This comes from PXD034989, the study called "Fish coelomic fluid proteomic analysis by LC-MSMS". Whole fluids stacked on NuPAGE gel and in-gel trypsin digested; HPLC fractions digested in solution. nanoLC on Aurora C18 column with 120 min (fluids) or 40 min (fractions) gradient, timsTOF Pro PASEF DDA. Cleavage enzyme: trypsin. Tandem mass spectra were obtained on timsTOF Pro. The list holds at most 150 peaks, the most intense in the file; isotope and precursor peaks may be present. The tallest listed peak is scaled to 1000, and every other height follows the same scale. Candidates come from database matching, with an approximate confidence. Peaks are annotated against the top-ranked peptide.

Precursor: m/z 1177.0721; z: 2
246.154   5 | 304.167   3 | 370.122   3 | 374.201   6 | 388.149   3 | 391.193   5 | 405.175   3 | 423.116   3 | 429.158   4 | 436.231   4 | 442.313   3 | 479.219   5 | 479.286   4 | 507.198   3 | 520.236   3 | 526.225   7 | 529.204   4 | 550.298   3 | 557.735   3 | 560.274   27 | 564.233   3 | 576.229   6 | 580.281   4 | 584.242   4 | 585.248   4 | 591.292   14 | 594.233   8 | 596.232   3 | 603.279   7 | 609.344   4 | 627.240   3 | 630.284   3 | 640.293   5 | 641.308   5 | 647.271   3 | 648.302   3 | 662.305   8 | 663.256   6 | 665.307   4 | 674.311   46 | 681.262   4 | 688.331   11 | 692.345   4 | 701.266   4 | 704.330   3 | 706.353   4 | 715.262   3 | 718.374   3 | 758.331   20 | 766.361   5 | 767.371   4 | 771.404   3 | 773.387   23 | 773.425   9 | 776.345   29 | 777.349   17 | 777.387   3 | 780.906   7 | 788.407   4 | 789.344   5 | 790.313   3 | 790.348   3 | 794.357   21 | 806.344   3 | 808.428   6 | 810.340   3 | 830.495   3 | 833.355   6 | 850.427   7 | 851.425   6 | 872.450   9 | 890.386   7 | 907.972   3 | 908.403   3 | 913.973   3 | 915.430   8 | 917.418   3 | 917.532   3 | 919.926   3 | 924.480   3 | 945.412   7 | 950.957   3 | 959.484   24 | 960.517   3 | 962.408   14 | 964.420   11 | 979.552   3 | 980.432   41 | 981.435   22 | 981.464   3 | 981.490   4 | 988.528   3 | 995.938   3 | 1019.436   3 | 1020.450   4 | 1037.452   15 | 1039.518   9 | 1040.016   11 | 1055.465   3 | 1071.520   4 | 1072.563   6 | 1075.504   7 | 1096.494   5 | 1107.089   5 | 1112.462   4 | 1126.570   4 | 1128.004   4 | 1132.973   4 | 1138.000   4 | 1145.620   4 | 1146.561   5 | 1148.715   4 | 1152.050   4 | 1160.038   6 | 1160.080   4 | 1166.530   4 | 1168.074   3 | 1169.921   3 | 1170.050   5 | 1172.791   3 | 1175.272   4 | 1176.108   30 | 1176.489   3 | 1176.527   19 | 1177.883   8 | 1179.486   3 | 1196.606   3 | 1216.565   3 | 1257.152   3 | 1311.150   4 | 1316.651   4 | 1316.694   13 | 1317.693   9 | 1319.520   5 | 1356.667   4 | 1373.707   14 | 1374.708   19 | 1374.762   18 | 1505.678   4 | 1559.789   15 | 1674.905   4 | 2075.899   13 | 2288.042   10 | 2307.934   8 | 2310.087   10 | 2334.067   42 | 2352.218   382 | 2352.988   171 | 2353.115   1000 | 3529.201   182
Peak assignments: 246.15 y2, 560.27 y5, 576.23 b5-H2O, 594.23 b5, 663.26 b6-H2O, 674.31 y6, 681.26 b6, 766.36 a7, 767.37 a7 iso1, 773.39 y7, 776.35 b7-H2O, 777.35 b7-H2O iso1, 794.36 b7, 872.45 y8, 959.48 y9, 962.41 b8-H2O, 980.43 b8, 981.44 b8 iso1, 1019.44 b9-H2O, 1037.45 b9, 1072.56 y10, 1168.07 precursor-H2O^2, 1316.69 y12, 1317.69 y12 iso1, 1356.67 y13-NH3, 1373.71 y13, 1374.71 y13 iso1, 1559.79 y14
Match: FETESSLWGPFLSVVNGEQAR - 90%
Formula: C106H157N27O34
Calculated mass: 2352.1386 Da
Error: -3.8 ppm
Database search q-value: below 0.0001
From protein: Transcobalamin II (tcn2, A0A8C9XW18)
Measured neutral mass: 2352.130 Da